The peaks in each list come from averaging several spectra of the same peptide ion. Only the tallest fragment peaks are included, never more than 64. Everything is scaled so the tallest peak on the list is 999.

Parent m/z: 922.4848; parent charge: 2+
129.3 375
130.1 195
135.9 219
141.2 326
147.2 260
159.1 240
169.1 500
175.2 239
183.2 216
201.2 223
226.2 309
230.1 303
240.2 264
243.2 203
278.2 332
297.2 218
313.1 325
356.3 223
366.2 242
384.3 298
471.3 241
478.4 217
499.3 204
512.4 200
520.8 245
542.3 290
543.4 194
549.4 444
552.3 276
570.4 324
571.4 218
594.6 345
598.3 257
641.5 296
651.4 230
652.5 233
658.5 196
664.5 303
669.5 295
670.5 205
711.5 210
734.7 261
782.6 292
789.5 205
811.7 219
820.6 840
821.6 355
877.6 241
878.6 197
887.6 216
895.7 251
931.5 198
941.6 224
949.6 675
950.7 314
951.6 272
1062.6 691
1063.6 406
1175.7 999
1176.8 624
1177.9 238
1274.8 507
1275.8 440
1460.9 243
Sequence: APAGSWVLIEGVDASIMK (99%)
Formula: C83H134N20O25S; Monoisotopic mass: 1842.9550 Da; Stretches of unproven order: A1-P2, G11-V12, S15-I16
Assigned peaks: 129.3 [y(1)-H2O]; 141.2 [a(2)]; 147.2 [y(1)]; 159.1 [imm. W]; 169.1 [b(2)]; 240.2 [b(3)]; 278.2 [y(2)]; 297.2 [b(4)]; 356.3 [a(5)]; 366.2 [b(5)-H2O]; 384.3 [b(5)]; 478.4 [y(4)]; 542.3 [a(6)]; 549.4 [y(5)]; 552.3 [b(6)-H2O]; 570.4 [b(6)]; 641.5 [a(7)]; 651.4 [b(7)-H2O]; 664.5 [y(6)]; 669.5 [b(7)]; 782.6 [b(8)]; 820.6 [y(8)]; 821.6 [y(8) isotope]; 877.6 [b(9)-H2O]; 895.7 [b(9)]; 931.5 [y(9)-H2O]; 949.6 [y(9)]; 950.7 [y(9) isotope]; 1062.6 [y(10)]; 1063.6 [y(10) isotope]; 1175.7 [y(11)]; 1176.8 [y(11) isotope]; 1274.8 [y(12)]; 1275.8 [y(12) isotope]; 1460.9 [y(13)]

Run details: The sample was prepared from Zea mays. The method of fragmentation was HCD. Fragment m/z values are accurate only to about 0.5.